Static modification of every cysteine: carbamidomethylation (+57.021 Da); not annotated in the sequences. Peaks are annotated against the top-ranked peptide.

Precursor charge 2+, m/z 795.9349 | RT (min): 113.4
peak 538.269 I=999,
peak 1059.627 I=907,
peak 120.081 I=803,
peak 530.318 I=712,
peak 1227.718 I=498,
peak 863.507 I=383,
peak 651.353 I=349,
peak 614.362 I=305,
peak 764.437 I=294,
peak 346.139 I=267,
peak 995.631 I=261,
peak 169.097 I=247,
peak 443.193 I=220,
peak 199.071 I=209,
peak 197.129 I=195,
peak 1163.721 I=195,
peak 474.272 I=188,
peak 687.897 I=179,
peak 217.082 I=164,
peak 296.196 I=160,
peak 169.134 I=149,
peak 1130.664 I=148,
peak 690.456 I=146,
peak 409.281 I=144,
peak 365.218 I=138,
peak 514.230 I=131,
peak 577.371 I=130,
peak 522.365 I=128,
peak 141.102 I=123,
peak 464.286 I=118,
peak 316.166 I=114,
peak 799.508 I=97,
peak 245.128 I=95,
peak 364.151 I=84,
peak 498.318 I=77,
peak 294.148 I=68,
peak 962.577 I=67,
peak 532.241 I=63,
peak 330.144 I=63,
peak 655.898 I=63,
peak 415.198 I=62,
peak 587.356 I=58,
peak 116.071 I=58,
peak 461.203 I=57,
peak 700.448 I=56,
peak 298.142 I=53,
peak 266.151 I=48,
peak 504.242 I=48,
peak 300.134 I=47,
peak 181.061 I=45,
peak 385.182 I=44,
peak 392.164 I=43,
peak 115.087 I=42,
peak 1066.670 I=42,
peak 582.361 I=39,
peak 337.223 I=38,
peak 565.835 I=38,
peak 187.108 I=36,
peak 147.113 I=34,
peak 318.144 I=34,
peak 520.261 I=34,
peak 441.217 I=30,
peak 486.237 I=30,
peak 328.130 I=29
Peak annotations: {"y1+": 147.113, "y2+": 294.148, "y3+": 441.217, "y4+": 538.269, "y5+": 651.353, "y6+": 764.437, "y7+": 863.507, "y8+": 962.577, "y9+": 1059.627, "y9++": 530.318, "y10+": 1130.664, "y10++": 565.835, "y11+": 1227.718, "y11++": 614.362, "y12++": 687.897, "b2+": 217.082, "b3+": 364.151, "b4+": 461.203, "b5+": 532.241, "y4-CH4SO+": 474.272, "y4-H2O+": 520.261, "y5-CH4SO+": 587.356, "y7-CH4SO+": 799.508, "y9-CH4SO+": 995.631, "y9-CH4SO++": 498.318, "y10-CH4SO+": 1066.670, "y11-CH4SO+": 1163.721, "y11-CH4SO++": 582.361, "y12-CH4SO++": 655.898, "b2-H2O+": 199.071, "b3-H2O+": 346.139, "b4-H2O+": 443.193, "b5-H2O+": 514.230, "a5+": 504.242, "int. PA-CO": 141.102, "int. PA": 169.097, "int. PV-CO": 169.134, "int. PV": 197.129, "int. FP": 245.128, "int. PAP": 266.151, "int. PVV": 296.196, "int. FPA": 316.166, "int. PAPV": 365.218, "int. PFM(ox)": 392.164, "int. PVVI": 409.281, "int. PAPVV": 464.286, "int. PVVIL": 522.365, "int. PAPVVI": 577.371, "immonium F": 120.081}
Best candidate: ESFPAPVVILPFM(ox)K
Confidence: almost certain
Next best: none close
PTMs: oxidation on M13; Molecular formula: C77H119N15O19S; Theoretical neutral mass: 1589.8527 Da; Mass error: +1.6 ppm; Intensity explained: 93%; Bonds covered: 12 of 13; Protein: Tyrosine-protein kinase receptor UFO (AXL, P30530); Residues: 611-624; Taxon: Homo sapiens

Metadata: The sample was obtained from Homo sapiens. The sample: material: cultured breast cancer cells. Protease used: trypsin. The data were collected using HCD fragmentation.